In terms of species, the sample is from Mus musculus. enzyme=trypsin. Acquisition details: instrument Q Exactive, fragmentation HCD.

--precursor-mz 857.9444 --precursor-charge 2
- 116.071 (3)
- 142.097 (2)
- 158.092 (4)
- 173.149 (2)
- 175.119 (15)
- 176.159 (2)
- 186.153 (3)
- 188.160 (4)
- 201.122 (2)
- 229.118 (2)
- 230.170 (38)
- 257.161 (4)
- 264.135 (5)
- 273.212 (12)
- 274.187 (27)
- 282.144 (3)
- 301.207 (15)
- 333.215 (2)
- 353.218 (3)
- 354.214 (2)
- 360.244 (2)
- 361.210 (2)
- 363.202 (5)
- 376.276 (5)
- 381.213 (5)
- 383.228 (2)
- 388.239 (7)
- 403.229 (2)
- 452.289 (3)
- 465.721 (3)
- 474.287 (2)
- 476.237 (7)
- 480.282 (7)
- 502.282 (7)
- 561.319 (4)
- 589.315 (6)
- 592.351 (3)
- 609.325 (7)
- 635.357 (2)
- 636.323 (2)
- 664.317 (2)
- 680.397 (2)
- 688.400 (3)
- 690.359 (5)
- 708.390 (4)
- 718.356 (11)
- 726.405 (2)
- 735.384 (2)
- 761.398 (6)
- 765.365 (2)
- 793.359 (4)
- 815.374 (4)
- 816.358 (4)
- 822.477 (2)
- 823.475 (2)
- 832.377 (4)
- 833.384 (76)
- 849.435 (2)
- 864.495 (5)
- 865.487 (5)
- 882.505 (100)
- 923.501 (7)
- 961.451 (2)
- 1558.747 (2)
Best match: [TMT6plex]-ASNSEDPPSVVEVR
Estimated confidence: 0.99
Alternatives: none found
PTMs: a TMT 6/10/11-plex tag on the N-terminus; Theoretical neutral mass: 1713.8736 Da; Mass error: +0.4 ppm; Explained intensity: 80%; Backbone bonds with an ion: 10 of 13; Source protein: Dipeptidyl peptidase 2 (Dpp7, Q9ET22); Position in protein: 459-472; Order taken from the database: S9-V11
Peaks accounted for: y1 175.119; y2 274.187; y3 403.229; y6 688.400; y8 882.505; b1 301.207; b2 388.239; b3 502.282; b4 589.315; b5 718.356; b6 833.384; y1-17 158.092; y2-17 257.161; y8-18 864.495; b6-18 815.374; b6-17 816.358; a1 273.212; a2 360.244; a3 474.287; a4 561.319; a5 690.359; precursor-17(2+) 849.435; VE-28 internal 201.122; VE internal 229.118; PPS-18 internal 264.135; PPS internal 282.144; PPSV internal 381.213; PSVV internal 383.228; PPSVV internal 480.282; PPSVVE internal 609.325; whole tag 230.170
Probably mixed in: [TMT6plex]-MDSTEPAYSEK[TMT6plex], 2+, precursor 858.43. Ions: y1 376.276; b2 476.237; y3 592.351; b4 664.317; b5 793.359; y6 923.501; b7 961.451